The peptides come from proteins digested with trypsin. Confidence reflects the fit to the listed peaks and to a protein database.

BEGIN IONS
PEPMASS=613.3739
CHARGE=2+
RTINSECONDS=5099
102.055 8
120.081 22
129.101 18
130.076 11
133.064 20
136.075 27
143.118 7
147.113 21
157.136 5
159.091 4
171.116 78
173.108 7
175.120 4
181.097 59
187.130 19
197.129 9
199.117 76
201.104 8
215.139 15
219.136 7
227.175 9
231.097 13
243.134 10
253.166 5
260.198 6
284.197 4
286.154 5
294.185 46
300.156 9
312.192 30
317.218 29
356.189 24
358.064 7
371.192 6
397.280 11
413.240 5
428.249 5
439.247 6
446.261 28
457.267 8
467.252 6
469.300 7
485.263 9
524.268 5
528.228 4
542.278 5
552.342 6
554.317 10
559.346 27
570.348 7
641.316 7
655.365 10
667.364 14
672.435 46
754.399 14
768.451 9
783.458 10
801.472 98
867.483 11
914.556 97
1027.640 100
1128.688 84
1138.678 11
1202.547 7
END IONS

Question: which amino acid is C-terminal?
Lysine (K).

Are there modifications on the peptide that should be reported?
No, nothing to report.

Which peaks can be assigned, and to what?
102.055 immonium E; 129.101 y1-H2O; 147.113 y1; 181.097 b2-H2O; 197.129 int. TL-H2O; 215.139 int. TL; 227.175 int. LI; 243.134 int. IE; 260.198 y2; 284.197 a3; 294.185 b3-H2O; 300.156 int. LEG; 312.192 b3; 317.218 y3; 413.240 int. LLEG; 428.249 y4-H2O; 446.261 y4; 457.267 int. TLIE; 469.300 int. LIEL; 485.263 int. ELLE; 554.317 b5; 559.346 y5; 672.435 y6; 783.458 y7-H2O; 801.472 y7; 914.556 y8; 1027.640 y9; 1128.688 y10

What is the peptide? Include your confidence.
PTLIELLEGLK
Confidence: 0.99